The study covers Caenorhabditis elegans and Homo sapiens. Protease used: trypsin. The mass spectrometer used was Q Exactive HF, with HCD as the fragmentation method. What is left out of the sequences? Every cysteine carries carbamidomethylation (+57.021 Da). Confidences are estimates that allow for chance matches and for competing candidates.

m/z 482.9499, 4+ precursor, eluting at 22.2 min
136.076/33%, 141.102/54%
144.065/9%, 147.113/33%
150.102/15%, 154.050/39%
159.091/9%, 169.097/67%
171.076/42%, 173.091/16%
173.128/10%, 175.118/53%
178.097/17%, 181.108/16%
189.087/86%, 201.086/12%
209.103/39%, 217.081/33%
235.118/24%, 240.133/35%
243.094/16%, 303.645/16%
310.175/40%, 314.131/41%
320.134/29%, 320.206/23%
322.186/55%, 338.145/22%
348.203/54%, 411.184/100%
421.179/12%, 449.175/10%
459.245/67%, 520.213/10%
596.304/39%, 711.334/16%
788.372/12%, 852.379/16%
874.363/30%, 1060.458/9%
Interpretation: SEEAHAEDSVM[Dioxidation]DHHFR
Probability correct: 0.90
Formula: C78H113N25O31S
Precursor mass error: -2.6 ppm
Matched intensity: 35%
Bonds covered: 8 of 15
Protein's organism: Homo sapiens
Observed mass: 1927.770 Da
Order not fixed by the main ion series: S1-E2, E3-D8, S9-V10
Assigned peaks:
m/z 175.118: y1
m/z 322.186: y2
m/z 459.245: y3
m/z 596.304: y4
m/z 711.334: y5
m/z 874.363: y6
m/z 1060.458: y8
m/z 217.081: b2
m/z 189.087: a2
m/z 320.134: int. EAH-H2O
m/z 338.145: int. EAH